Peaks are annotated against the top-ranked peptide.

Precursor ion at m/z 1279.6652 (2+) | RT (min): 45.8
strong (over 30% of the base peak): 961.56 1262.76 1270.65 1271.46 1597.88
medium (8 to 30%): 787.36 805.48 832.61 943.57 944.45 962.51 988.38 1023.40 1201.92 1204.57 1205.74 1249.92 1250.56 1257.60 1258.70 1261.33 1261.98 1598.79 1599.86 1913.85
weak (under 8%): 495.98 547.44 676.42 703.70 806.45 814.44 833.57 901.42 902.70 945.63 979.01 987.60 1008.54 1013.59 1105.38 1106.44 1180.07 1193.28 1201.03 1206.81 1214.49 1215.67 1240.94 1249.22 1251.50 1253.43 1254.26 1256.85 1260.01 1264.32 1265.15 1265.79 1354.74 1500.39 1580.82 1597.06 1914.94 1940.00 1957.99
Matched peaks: 547.44 is y(5), 961.56 is y(8), 1204.57 is y(11), 987.60 is y(18)++, 1023.40 is y(19)++, 1008.54 is b(10), 1354.74 is b(13), 1597.88 is b(16), 814.44 is y(7)-H2O, 943.57 is y(8)-H2O, 1257.60 is y(12)-H2O, 1258.70 is y(12)-NH3, 1265.79 is b(12)-H2O, 1580.82 is b(16)-NH3, 832.61 is y(7) or y(15)++, 1270.65 is parent-H2O++, 944.45 is y(8)-H2O 13C, 962.51 is y(8) 13C, 1598.79 is b(16) 13C
Best candidate: [+42.0106]-ASLSLAPVNIFKAGADEERAETAR - probable
Modified residues: acetylation on the N-terminus
Theoretical neutral mass: 2557.3136 Da
Mass error: +0.9 ppm
Matched intensity: 42%
Bond coverage: 6 of 23
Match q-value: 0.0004
Taxon: Mus musculus

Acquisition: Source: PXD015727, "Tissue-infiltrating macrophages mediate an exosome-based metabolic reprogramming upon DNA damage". The sample was sourced from Mus musculus. Experimental condition: run type: fraction series; material: bone marrow-derived macrophage conditioned medium; medium: serum-free medium; time: 24 hours culture; extract: SDS-PAGE gel slices, in-gel trypsin digest. Proteolysis was carried out with trypsin. MS used: LTQ Orbitrap. Fragment masses are of low resolution, good to about 0.5 m/z.